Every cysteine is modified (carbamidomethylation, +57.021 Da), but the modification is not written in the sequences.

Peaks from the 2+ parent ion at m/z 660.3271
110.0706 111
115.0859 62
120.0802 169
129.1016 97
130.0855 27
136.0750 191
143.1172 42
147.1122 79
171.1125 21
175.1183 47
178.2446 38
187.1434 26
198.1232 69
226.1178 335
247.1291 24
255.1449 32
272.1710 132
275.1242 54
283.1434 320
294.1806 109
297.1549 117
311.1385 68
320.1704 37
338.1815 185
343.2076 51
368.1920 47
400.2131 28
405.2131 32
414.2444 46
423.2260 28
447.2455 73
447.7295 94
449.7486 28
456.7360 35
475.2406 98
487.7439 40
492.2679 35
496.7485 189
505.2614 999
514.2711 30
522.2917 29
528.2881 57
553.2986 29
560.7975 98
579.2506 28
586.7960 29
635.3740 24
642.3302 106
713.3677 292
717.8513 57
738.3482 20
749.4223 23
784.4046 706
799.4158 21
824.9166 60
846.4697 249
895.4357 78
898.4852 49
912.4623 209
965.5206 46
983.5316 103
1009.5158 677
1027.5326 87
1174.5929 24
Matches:
#1 FYPQAANNAAPR (confidence 99%)
Error: -1.7 ppm
Intensity explained: 68%
Measured neutral mass: 1318.640 Da
Fragment assignments: 120.08 Imm-F | 136.08 Imm-Y | 175.12 y1 | 198.12 internal-PQ-CO | 226.12 internal-PQ | 255.14 y2-NH3 | 272.17 y2 | 283.14 a2 | 297.15 internal-PQA | 311.14 b2 | 343.21 y3 | 368.19 internal-PQAA | 414.24 y4 | 456.74 y9 2+ | 496.75 y10-NH3 2+ | 505.26 y10 2+ | 528.29 y5 | 586.80 y11 2+ | 642.33 y6 | 713.37 y7 | 784.40 y8 | 895.44 y9-NH3 | 912.46 y9 | 1009.52 y10

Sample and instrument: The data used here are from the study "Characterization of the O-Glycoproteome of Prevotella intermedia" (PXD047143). Species: Prevotella intermedia ATCC 25611 = DSM 20706. Recorded for this sample: strain: ATCC 25611. Proteins were subjected to digestion with trypsin. Analysis was carried out on Orbitrap Fusion Lumos.